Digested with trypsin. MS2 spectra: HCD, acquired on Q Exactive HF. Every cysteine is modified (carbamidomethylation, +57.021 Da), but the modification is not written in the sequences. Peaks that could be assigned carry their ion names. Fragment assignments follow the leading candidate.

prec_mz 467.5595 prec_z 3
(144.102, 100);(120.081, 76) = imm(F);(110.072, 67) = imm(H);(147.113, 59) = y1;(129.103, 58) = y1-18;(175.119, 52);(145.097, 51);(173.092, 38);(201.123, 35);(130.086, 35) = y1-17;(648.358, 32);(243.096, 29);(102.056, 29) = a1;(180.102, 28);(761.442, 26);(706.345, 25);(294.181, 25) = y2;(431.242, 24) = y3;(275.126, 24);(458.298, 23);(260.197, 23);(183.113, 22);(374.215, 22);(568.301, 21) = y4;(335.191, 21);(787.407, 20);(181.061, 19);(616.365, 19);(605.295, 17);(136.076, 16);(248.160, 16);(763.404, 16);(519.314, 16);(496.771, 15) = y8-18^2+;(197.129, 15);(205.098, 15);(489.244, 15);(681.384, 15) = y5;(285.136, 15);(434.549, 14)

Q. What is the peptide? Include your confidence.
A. ENM[Oxidation]ESLIHHFK (0.99)
Looks chimeric with: TAIEAISTK/2 at m/z 467.27, with b2 173.09, y2 248.16, y3 335.19, y5 519.31, y6 648.36, y7 761.44